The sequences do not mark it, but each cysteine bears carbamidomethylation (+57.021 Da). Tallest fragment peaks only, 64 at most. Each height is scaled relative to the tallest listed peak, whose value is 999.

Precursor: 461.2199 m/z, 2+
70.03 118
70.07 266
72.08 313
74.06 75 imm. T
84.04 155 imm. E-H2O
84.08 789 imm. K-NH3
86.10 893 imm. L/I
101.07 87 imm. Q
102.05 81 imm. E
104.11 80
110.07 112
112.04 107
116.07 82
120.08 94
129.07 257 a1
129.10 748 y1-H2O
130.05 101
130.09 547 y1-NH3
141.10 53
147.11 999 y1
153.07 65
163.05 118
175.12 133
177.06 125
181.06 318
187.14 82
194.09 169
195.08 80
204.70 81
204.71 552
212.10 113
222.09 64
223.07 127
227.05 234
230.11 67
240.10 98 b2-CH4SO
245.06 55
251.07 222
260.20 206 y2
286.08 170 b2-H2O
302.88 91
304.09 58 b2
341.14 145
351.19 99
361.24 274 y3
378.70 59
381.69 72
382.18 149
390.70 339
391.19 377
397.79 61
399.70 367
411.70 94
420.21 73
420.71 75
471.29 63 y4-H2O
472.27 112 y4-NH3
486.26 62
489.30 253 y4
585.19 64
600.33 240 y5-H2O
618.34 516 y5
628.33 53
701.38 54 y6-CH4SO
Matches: {"(ac)-NM(ox)EQTIK": "strong"}
Mods: acetylation on the N-terminus and oxidation on M2; Formula: C37H64N10O15S; Monoisotopic mass: 920.4273 Da; Precursor mass error: -2.3 ppm; Order taken from the database: N1-M2

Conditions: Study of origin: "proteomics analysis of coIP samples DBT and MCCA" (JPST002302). The sample originates from Mus musculus. Cleavage enzyme: trypsin. MS instrument: Q Exactive | fragmentation: HCD.